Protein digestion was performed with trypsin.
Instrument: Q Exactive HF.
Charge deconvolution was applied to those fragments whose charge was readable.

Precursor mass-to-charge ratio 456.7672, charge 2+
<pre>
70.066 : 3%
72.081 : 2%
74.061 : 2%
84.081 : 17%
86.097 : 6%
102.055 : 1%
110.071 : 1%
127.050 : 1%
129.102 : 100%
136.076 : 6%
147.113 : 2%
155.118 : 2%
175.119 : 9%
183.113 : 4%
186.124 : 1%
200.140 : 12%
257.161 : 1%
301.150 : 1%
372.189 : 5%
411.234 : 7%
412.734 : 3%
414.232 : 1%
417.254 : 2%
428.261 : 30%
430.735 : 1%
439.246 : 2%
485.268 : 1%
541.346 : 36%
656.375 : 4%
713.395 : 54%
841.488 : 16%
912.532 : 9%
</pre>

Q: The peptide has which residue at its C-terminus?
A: Arginine, R.

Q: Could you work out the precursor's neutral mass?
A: Applying (m/z − 1.00728) × 2 yields 911.520 Da.

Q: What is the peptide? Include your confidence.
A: AKGDIPGVR
Confidence in the match: 99%

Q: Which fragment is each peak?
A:
* 70.066 = Imm-P
* 72.081 = Imm-V
* 84.081 = Imm-K-17
* 86.097 = Imm-L/I
* 175.119 = y1
* 183.113 = b2-17
* 186.124 = internal-KG
* 200.140 = b2
* 257.161 = b3
* 301.150 = internal-KGD
* 372.189 = b4
* 411.234 = y4-17
* 412.734 = y8-17(2+)
* 414.232 = internal-KGDI
* 428.261 = y4
* 485.268 = b5
* 541.346 = y5
* 656.375 = y6
* 713.395 = y7
* 841.488 = y8
* 912.532 = p